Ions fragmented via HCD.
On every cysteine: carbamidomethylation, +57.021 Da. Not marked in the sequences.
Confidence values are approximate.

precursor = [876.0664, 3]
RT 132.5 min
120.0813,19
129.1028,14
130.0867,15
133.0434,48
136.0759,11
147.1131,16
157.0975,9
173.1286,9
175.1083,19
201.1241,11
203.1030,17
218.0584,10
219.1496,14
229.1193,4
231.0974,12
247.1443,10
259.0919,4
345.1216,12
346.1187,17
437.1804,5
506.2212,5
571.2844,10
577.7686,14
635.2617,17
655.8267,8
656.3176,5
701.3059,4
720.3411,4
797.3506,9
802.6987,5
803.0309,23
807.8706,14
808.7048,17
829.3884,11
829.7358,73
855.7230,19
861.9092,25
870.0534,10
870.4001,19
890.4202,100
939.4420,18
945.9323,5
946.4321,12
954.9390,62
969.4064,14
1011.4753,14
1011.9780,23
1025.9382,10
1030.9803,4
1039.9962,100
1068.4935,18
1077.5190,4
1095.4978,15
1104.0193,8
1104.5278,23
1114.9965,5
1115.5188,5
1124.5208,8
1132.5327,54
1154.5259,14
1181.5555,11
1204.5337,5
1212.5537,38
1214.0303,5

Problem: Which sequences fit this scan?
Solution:
1. TTCGQGLEGPWERPPPLDESERD: confident, 99%

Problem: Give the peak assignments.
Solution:
  890.4202 y(15) 2+
  1039.9962 y(18) 2+
  954.9390 y(16) 2+
  1132.5327 y(20) 2+
  133.0434 imm. C(cam)
  1212.5537 y(21) 2+
  861.9092 y(14) 2+
  1011.9780 y(17) 2+ isotope
  175.1083 a(2)
  870.4001 prec-NH3 3+
  635.2617 y(5)
  203.1030 b(2)
  346.1187 internal CGQ
  808.7048 y(21) 3+
  1095.4978 b(20)-H2O 2+
  577.7686 y(10) 2+
  1154.5259 y(10)
  1011.4753 y(17) 2+
  946.4321 y(16)-NH3 2+
  345.1216 b(3)-H2O
  201.1241 internal LD-CO
  218.0584 internal CG
  870.0534 prec-H2O 3+
  1104.0193 y(19) 2+
  655.8267 y(11) 2+
  945.9323 y(16)-H2O 2+
  506.2212 y(4)
  229.1193 internal LD
  720.3411 y(12) 2+
  1030.9803 y(18)-H2O 2+